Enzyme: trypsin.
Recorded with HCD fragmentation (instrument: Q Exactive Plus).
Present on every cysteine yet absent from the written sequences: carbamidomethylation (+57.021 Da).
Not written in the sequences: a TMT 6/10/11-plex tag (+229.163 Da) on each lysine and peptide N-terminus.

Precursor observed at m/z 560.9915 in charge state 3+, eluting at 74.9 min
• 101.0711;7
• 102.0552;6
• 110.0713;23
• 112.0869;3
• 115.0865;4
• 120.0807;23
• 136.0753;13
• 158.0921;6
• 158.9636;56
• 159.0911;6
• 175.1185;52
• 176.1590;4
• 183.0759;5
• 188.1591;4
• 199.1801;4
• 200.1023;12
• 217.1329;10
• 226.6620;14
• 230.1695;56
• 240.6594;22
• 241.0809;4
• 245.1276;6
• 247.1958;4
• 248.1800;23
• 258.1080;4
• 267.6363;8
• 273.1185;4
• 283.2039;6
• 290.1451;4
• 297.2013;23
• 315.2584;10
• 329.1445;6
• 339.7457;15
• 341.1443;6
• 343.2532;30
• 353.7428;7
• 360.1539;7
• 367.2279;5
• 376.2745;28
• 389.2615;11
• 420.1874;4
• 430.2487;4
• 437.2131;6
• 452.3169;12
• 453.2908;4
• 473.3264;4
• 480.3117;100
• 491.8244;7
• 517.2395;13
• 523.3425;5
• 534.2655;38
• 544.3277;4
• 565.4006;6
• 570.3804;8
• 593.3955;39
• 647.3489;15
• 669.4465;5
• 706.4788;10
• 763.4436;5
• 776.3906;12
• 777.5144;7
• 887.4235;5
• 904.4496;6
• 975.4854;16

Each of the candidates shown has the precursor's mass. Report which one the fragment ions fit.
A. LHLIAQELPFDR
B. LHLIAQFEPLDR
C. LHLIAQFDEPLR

(A)
b and y ion matches: 19 for A, 15 for B and 14 for C.

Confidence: 0.99
Fragment matches:
m/z 101.0711: imm(Q)
m/z 102.0552: imm(E)
m/z 110.0713: imm(H)
m/z 112.0869: imm(R-NH3)
m/z 120.0807: imm(F)
m/z 158.0921: y1-NH3
m/z 175.1185: y1
m/z 200.1023: AQ internal
m/z 217.1329: PF-CO internal
m/z 230.1695: cleaved tag
m/z 240.6594: b2++
m/z 245.1276: PF internal
m/z 258.1080: QE internal
m/z 267.6363: y4++
m/z 273.1185: y2-NH3
m/z 290.1451: y2
m/z 297.2013: b3++
m/z 315.2584: a1
m/z 329.1445: AQE internal
m/z 343.2532: b1
m/z 353.7428: b4++
m/z 360.1539: PFD internal
m/z 389.2615: b5++
m/z 420.1874: y3-NH3
m/z 437.2131: y3
m/z 452.3169: a2
m/z 453.2908: b6++
m/z 480.3117: b2
m/z 517.2395: y4-NH3
m/z 534.2655: y4
m/z 565.4006: a3
m/z 593.3955: b3
m/z 647.3489: y5
m/z 706.4788: b4
m/z 776.3906: y6
m/z 777.5144: b5
m/z 887.4235: y7-NH3
m/z 904.4496: y7
m/z 975.4854: y8